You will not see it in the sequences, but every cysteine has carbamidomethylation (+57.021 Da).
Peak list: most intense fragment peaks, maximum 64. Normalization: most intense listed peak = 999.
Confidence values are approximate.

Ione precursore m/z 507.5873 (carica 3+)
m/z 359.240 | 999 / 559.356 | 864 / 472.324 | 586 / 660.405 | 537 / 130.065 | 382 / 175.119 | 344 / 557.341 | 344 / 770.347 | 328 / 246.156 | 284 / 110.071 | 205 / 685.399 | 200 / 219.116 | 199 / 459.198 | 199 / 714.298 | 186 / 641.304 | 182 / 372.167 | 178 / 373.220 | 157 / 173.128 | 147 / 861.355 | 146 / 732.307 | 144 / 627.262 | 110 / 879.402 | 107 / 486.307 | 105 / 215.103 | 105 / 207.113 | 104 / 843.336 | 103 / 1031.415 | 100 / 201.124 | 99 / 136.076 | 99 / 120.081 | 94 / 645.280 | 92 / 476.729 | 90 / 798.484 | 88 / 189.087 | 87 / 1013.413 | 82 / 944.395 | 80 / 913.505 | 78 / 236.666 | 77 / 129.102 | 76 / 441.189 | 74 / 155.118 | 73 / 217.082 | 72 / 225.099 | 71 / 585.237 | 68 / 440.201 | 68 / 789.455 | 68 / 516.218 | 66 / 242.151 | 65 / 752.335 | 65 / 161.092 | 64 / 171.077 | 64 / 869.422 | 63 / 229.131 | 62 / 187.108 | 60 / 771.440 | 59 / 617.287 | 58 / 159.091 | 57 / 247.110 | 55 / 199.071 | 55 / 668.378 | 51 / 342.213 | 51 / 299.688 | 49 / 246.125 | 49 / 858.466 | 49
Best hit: AYHSWSETSILAR, 99%
Explained intensity: 66% | Backbone bonds with an ion: 10 of 12 | Observed mass: 1519.740 Da
Peak identities:
| m/z | ion |
|---|---|
| 110.071 | immonium H |
| 136.076 | immonium Y |
| 159.091 | immonium W |
| 161.092 | internal TS-CO |
| 171.077 | internal TS-H2O |
| 173.128 | internal SI-CO |
| 175.119 | y1+ |
| 189.087 | internal TS |
| 199.071 | internal SE-H2O |
| 201.124 | internal SI |
| 207.113 | a2+ |
| 217.082 | internal SE |
| 225.099 | internal HS |
| 229.131 | y2-NH3+ |
| 236.666 | y4++ |
| 246.156 | y2+ |
| 342.213 | y3-NH3+ |
| 359.240 | y3+ |
| 372.167 | b3+ |
| 441.189 | b4-H2O+ |
| 459.198 | b4+ |
| 472.324 | y4+ |
| 516.218 | b9-H2O++ |
| 559.356 | y5+ |
| 617.287 | a5+ |
| 627.262 | b5-H2O+ |
| 645.280 | b5+ |
| 660.405 | y6+ |
| 714.298 | b6-H2O+ |
| 732.307 | b6+ |
| 771.440 | y7-H2O+ |
| 843.336 | b7-H2O+ |
| 858.466 | y8-H2O+ |
| 861.355 | b7+ |
| 944.395 | b8-H2O+ |
| 1031.415 | b9-H2O+ |
Another precursor seems to contribute: VDLQALPTR/2 at m/z 506.79, with b2+ 215.103, y3+ 373.220, y4+ 486.307, y5+ 557.341, y6+ 685.399, y7+ 798.484, y8+ 913.505

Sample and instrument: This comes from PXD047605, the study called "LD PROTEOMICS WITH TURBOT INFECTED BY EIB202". The sample originates from Scophthalmus maximus. Proteolysis was carried out with trypsin. Acquisition details: instrument Q Exactive HF, fragmentation HCD.